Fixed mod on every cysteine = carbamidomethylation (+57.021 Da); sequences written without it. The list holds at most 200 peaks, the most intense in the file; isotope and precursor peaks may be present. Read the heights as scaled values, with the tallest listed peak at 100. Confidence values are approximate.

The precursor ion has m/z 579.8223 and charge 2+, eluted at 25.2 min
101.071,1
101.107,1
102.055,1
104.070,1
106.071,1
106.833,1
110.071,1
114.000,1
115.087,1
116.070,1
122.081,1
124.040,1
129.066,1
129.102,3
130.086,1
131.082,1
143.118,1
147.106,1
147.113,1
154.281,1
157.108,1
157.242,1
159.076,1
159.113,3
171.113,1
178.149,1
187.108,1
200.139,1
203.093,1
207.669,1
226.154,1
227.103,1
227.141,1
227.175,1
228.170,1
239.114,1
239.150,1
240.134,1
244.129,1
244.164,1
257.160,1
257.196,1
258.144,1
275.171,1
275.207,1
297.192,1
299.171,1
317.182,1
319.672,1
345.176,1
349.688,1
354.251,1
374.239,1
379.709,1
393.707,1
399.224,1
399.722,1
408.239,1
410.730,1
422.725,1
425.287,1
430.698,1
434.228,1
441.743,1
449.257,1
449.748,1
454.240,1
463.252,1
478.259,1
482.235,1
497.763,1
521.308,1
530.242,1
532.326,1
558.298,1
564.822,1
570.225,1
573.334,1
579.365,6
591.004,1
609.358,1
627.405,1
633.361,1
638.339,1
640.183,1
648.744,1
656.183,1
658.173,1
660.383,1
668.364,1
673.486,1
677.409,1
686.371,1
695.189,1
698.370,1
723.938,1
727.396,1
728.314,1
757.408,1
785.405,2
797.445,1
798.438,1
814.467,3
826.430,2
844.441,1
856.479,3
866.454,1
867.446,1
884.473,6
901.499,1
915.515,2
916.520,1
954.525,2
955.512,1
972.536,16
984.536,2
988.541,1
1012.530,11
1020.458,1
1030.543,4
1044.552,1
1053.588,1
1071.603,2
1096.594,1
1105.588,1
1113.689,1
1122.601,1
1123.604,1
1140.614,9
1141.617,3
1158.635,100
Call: SVGTHRFVQK - firm, 99%
PTMs: none
Elemental formula: C51H83N17O14
Theoretical neutral mass: 1157.6305 Da
Precursor mass error: -0.4 ppm
Matched intensity: 82%
Bonds covered: 9 of 9
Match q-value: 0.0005
Species: Homo sapiens
Neutral mass: 1157.630 Da
Order not shown by the fragments: none
Peak identities:
- imm. Q, 101.071
- imm. K, 101.107
- imm. H, 110.071
- y1-H2O, 129.102
- y1-NH3, 130.086
- y1, 147.113
- a2, 159.113
- b2, 187.108
- b3, 244.129
- y2-H2O, 257.160
- y2-NH3, 258.144
- y2, 275.171
- a4, 317.182
- b6²⁺, 319.672
- b4, 345.176
- y3, 374.239
- y6-NH3²⁺, 399.224
- b8-NH3²⁺, 434.228
- y7-H2O²⁺, 449.257
- y7-NH3²⁺, 449.748
- a5, 454.240
- y8-NH3²⁺, 478.259
- b5, 482.235
- b9-H2O²⁺, 497.763
- y4, 521.308
- b6, 638.339
- y5-NH3, 660.383
- y5, 677.409
- a7, 757.408
- b7, 785.405
- y6-NH3, 797.445
- y6, 814.467
- a8, 856.479
- b8-H2O, 866.454
- b8-NH3, 867.446
- b8, 884.473
- y7, 915.515
- y7 isotope, 916.520
- y8-H2O, 954.525
- y8-NH3, 955.512
- y8, 972.536
- a9, 984.536
- b9, 1012.530
- y9-H2O, 1053.588
- y9, 1071.603
- precursor, 1158.635

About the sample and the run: organism=Homo sapiens. Digestion protocol: none (no protease). Mass spectrometer used: Orbitrap Fusion Lumos.